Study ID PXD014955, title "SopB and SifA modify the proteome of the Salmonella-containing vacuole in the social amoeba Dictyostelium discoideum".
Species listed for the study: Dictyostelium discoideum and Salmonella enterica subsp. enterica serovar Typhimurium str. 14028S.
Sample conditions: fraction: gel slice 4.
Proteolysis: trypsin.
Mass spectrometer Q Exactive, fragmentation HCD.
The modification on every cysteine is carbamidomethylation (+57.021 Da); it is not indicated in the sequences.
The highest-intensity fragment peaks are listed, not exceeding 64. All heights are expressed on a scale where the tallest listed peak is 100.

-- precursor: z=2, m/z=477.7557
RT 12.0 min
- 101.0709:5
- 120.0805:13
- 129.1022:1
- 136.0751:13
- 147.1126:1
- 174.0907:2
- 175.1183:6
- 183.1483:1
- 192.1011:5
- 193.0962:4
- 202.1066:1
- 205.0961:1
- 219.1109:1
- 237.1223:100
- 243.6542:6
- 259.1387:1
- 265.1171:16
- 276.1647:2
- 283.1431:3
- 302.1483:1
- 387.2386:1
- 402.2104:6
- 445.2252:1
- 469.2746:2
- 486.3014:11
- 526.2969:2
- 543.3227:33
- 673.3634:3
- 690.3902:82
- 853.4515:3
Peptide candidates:
1) TYFGPLTR (0.99)
Modifications: none
Theoretical neutral mass: 953.4971 Da
Bonds covered: 6 of 7
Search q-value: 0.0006
From protein: Aldehyde dehydrogenase (DDB_G0276305, Q551V0)
Measured neutral mass: 953.497 Da
Residues the ladder does not order: P5-L6
Peak assignments: 120.0805 = imm F | 136.0751 = imm Y | 175.1183 = y1+ | 205.0961 = int FG | 237.1223 = a2+ | 243.6542 = y4++ | 259.1387 = y2-NH3+ | 265.1171 = b2+ | 276.1647 = y2+ | 302.1483 = int FGP | 469.2746 = y4-NH3+ | 486.3014 = y4+ | 526.2969 = y5-NH3+ | 543.3227 = y5+ | 673.3634 = y6-NH3+ | 690.3902 = y6+ | 853.4515 = y7+